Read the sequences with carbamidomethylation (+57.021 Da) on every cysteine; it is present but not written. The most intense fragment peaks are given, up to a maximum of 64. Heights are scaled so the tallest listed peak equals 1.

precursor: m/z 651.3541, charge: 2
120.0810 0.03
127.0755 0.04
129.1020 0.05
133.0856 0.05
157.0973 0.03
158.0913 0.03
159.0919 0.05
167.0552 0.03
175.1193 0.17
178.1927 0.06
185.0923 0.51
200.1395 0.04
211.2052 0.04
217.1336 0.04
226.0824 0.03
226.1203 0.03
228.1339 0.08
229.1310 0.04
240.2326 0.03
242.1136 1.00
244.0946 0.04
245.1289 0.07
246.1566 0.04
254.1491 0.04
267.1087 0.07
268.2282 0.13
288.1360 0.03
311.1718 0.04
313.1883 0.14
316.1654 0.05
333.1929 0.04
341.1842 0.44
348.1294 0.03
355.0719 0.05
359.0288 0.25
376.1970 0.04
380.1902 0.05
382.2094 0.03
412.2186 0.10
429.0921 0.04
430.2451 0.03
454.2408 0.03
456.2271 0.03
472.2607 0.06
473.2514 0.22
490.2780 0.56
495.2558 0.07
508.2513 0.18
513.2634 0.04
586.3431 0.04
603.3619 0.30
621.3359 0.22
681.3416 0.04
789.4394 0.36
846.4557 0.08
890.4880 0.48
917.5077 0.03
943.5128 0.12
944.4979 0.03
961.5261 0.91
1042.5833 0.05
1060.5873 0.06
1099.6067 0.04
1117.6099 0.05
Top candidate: (+42.01)-AAGVATWLPFAR
Estimated confidence: 99%
Mods: acetylation on the N-terminus | Formula: C62H92N16O15 | Calculated mass: 1300.6928 Da | Error: +0.6 ppm | Share of listed intensity explained: 77% | Backbone bonds with an ion: 9 of 11 | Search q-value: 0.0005 | Protein's organism: Mus musculus | Order not fixed by the main ion series: A1-A2, P9-F10
Fragment matches: imm F = 120.08; a2 = 157.10; y1-NH3 = 158.09; imm W = 159.09; y1 = 175.12; b2 = 185.09; internal PF-CO = 217.13; internal AGV = 228.13; y2-NH3 = 229.13; b3 = 242.11; internal PF = 245.13; y2 = 246.16; internal TW = 288.14; a4 = 313.19; internal PFA = 316.17; b4 = 341.18; y3-NH3 = 376.20; b5 = 412.22; y8-H2O^2 = 472.26; y4-NH3 = 473.25; y4 = 490.28; b6-H2O = 495.26; b6 = 513.26; y5 = 603.36; b7-H2O = 681.34; y6 = 789.44; y7 = 890.49; y8-H2O = 943.51; y8-NH3 = 944.50; y8 = 961.53; y9-H2O = 1042.58; y9 = 1060.59; y10-H2O = 1099.61; y10 = 1117.61

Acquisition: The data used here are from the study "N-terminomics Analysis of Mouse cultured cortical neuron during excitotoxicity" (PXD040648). organism=Mus musculus. The sample: strain: C57BL/6; material: primary cortical neurons (embryonic, 7 days in vitro); medium: neurobasal medium with B27; extract: N-terminal peptide enrichment (TAILS); fraction: fraction 2. For digestion, trypsin was used. MS2 spectra: HCD, acquired on LTQ Orbitrap.